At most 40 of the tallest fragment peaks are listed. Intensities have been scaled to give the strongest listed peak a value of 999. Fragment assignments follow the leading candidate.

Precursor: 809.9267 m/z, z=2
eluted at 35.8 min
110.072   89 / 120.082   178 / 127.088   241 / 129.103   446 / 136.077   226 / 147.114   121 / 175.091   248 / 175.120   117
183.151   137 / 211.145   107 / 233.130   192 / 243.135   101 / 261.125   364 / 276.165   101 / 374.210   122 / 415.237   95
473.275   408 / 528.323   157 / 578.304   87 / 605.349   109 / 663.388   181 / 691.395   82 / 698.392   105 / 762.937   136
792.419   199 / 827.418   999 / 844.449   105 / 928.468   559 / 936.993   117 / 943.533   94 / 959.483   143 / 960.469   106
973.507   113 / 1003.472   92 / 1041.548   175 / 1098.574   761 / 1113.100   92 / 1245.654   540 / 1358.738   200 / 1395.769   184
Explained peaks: 827.418 = y7 | 1098.574 = y10 | 928.468 = y8 | 1245.654 = y11 | 261.125 = b2 | 136.077 = imm(Y) | 1358.738 = y12 | 792.419 = b7 | 233.130 = a2 | 663.388 = a6 | 120.082 = imm(F) | 1041.548 = y9 | 528.323 = int PLFGI | 183.151 = int PL-CO | 374.210 = b3 | 175.120 = y1 | 211.145 = int PL | 415.237 = int PLFG | 578.304 = b5 | 691.395 = b6
Peptide matches: {"YPLFGITPPSGQWR": "high"}
Mods: none | Precursor error: +5.2 ppm | Matched intensity: 63% | Cleavages seen: 7 of 13 | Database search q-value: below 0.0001 | Protein's organism: Acididesulfobacillus acetoxydans | Observed mass: 1617.839 Da

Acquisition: Source species: Acididesulfobacillus acetoxydans. Conditions of this sample: strain: DSM 29876; material: cells; medium: anoxic basal medium with glycerol and yeast extract; time: mid-exponential phase; treatment: nitrate as electron acceptor (20 mM nitrate). Digested with trypsin. The instrument was Orbitrap Exploris 480, and the fragmentation method was HCD.